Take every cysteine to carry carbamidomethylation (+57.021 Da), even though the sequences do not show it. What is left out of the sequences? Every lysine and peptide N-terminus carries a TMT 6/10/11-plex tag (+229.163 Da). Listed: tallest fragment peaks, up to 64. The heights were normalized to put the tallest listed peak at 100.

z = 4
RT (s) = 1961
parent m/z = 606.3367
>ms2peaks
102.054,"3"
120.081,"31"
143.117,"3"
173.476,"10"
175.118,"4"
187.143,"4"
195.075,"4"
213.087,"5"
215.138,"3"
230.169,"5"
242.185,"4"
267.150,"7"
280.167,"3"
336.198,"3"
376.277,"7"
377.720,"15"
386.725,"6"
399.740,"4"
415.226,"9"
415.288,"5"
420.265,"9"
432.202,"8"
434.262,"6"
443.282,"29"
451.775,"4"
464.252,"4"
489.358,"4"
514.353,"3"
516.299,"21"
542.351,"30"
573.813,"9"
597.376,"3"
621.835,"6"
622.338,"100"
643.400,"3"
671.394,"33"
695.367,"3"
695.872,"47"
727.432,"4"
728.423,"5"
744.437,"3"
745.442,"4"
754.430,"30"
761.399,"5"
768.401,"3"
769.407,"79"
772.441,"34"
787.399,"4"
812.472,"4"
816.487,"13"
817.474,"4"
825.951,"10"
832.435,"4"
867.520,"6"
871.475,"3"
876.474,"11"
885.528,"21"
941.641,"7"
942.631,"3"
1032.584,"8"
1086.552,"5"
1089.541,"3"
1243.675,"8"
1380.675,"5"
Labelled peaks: 102.054 is E immonium; 120.081 is F immonium; 175.118 is y(1); 187.143 is int. TL-CO; 213.087 is int. PD; 215.138 is int. TL; 230.169 is intact tag; 415.226 is y(8)+++; 415.288 is a(3); 432.202 is y(3); 443.282 is b(3); 451.775 is y(5)++; 464.252 is y(9)+++; 514.353 is a(4); 516.299 is y(6)++; 542.351 is b(4); 573.813 is y(7)++; 622.338 is y(8)++; 643.400 is a(5); 671.394 is b(5); 695.872 is y(9)++; 754.430 is b(6)-H2O; 769.407 is y(10)++; 772.441 is b(6); 812.472 is int. PDEKL; 825.951 is y(11)++; 867.520 is b(7)-H2O; 876.474 is y(12)++; 885.528 is b(7); 1032.584 is b(8); 1243.675 is y(8)
Call: GGVVETLFFPDEKLPCR (firm)
Chemical formula: C105[13C]8H178N24[15N]2O30S | Precursor mass error: +1.9 ppm | Bonds covered: 12 of 16 | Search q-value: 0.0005 | From protein: Mitochondrial cardiolipin hydrolase (CHLREDRAFT_190403, A8IW99) | Neutral mass: 2421.318 Da | Residues whose order the peaks leave open: G1-V3, K13-L14, P15-C16

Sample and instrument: The sample was prepared from Chlamydomonas reinhardtii. Conditions of this sample: material: extracellular vesicles from culture medium. The protease here was trypsin. How were the spectra acquired? On Orbitrap Fusion, using HCD.